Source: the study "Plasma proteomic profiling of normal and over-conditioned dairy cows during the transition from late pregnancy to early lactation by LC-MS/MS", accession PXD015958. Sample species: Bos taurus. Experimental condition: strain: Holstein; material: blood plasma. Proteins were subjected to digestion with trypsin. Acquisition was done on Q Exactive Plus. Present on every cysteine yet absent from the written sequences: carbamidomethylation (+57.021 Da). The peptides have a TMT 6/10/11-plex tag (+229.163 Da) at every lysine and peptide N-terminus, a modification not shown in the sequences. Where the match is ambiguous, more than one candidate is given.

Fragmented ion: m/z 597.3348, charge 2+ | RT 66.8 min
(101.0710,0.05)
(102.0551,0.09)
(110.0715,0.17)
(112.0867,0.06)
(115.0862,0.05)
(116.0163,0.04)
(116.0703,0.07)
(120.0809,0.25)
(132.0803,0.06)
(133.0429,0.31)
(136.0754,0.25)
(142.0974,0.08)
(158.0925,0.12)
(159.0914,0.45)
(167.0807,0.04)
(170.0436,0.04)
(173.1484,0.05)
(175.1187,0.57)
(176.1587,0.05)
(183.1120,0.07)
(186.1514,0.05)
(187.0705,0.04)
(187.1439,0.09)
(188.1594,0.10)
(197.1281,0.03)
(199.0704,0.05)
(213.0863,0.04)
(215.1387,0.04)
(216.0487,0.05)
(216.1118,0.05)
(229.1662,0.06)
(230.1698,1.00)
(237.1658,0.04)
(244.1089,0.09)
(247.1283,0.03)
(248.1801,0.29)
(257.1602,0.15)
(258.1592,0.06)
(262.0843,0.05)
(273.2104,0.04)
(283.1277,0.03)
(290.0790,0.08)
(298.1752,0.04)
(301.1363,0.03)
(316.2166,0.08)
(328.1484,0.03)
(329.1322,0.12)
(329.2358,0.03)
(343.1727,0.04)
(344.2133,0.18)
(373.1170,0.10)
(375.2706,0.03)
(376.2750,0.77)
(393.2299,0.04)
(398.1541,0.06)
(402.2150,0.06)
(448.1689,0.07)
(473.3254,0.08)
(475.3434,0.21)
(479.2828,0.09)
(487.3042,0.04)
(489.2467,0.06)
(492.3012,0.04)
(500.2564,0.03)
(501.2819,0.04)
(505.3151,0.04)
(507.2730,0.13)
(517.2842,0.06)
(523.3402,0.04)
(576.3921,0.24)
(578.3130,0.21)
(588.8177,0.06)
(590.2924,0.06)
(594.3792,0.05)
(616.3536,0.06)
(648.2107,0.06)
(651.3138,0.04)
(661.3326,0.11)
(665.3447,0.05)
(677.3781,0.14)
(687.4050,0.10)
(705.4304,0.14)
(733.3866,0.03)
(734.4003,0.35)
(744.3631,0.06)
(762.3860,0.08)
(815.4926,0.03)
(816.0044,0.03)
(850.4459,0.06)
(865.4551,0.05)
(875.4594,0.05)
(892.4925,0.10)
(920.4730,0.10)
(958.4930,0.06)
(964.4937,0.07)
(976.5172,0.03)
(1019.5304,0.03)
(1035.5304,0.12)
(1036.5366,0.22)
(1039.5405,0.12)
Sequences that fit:
1) NYAVGWVR, 99%
Molecular formula: C53[13C]4H85N14[15N]O13 | Precursor error: -0.4 ppm | Intensity explained: 40% | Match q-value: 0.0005 | From protein: Ig heavy chain variable region (A0A6B9SDY5) | Neutral mass: 1192.655 Da | Specificity: one end was not made by the enzyme | Residues whose order the peaks leave open: none
What each peak is: 112.0867 -> Imm-R-17 | 136.0754 -> Imm-Y | 158.0925 -> y1-17 | 159.0914 -> Imm-W | 175.1187 -> y1 | 230.1698 -> whole tag | 257.1602 -> y2-17 | 316.2166 -> a1 | 343.1727 -> internal VGW | 344.2133 -> b1 | 479.2828 -> a2 | 500.2564 -> y4-17 | 507.2730 -> b2 | 517.2842 -> y4 | 578.3130 -> b3 | 588.8177 -> p-17(2+) | 616.3536 -> y5 | 677.3781 -> b4 | 687.4050 -> y6 | 734.4003 -> b5 | 850.4459 -> y7 | 920.4730 -> b6